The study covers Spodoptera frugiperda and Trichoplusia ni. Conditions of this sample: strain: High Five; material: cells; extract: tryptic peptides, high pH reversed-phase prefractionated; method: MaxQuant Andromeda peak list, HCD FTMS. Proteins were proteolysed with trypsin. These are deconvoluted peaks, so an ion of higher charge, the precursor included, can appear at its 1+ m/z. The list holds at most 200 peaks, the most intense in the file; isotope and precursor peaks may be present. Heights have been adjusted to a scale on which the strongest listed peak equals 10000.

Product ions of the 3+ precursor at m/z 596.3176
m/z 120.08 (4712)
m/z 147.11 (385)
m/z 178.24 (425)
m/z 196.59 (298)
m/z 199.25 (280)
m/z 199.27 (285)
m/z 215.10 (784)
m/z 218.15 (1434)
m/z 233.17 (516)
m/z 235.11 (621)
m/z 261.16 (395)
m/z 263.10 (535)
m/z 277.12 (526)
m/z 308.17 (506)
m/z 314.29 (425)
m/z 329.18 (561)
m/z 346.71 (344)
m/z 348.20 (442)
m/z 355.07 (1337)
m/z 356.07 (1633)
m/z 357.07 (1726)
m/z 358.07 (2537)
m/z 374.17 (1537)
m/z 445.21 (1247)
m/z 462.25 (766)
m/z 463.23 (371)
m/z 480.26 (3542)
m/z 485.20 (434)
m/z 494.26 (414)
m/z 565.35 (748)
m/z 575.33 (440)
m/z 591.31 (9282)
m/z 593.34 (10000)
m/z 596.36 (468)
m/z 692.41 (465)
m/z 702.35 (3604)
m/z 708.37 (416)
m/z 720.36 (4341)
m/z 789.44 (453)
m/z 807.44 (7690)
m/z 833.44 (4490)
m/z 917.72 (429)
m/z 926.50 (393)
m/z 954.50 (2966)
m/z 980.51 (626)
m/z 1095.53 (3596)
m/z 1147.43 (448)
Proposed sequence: HGITALVDFIEPFEAK
Reliability: high
Chemical formula: C84H127N19O24
Theoretical neutral mass: 1785.9301 Da
Intensity explained: 84%
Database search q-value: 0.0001
Neutral mass: 1785.931 Da
Order not shown by the fragments: H1-I3, T4-A5, F13-E14
Peak assignments:
- b6, 593.34
- y5, 591.31
- b8, 807.44
- Imm-F, 120.08
- y7, 833.44
- y6, 720.36
- y6-H2O, 702.35
- y9, 1095.53
- b5, 480.26
- b9, 954.50
- EPF internal, 374.17
- y2, 218.15
- PFEA internal, 445.21
- VD internal, 215.10
- b5-H2O, 462.25
- a6, 565.35
- y8, 980.51
- DF-CO internal, 235.11
- y3-H2O, 329.18
- DF internal, 263.10
- FE internal, 277.12
- FI-CO internal, 233.17
- b3, 308.17
- b7, 692.41
- b6-H2O, 575.33
- y4, 494.26
- FI internal, 261.16
- y1, 147.11
- b7 2+, 346.71